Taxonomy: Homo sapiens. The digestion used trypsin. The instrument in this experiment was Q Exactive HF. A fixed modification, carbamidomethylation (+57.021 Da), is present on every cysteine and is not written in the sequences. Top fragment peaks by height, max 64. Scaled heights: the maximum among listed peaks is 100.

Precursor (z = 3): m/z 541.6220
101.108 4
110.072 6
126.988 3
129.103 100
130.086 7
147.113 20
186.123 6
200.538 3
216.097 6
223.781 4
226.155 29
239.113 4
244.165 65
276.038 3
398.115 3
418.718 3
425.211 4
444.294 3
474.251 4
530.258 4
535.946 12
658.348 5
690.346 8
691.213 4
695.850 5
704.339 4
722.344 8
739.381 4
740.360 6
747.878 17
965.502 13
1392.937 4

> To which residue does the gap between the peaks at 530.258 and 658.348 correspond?
Spacing 128.090 -> lysine (K), residue mass 128.095.

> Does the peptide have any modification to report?
Negative.

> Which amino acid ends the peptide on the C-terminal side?
The residue is lysine (K).

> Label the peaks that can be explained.
y1 at 147.113, y2 at 244.165, y4 at 474.251, y6 at 740.360, y8 at 965.502, y13(2+) at 747.878, b5 at 530.258, b6 at 658.348, b12(2+) at 690.346, y1-H2O at 129.103, y1-NH3 at 130.086, y2-H2O at 226.155, y6-H2O at 722.344, y12-NH3(2+) at 695.850, a1 at 101.108, prec-NH3(3+) at 535.946, internal-GK at 186.123, internal-SQ at 216.097, internal-HT at 239.113, immonium H at 110.072

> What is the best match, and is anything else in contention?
{"KSQEGKPKEHTEPK": 0.99}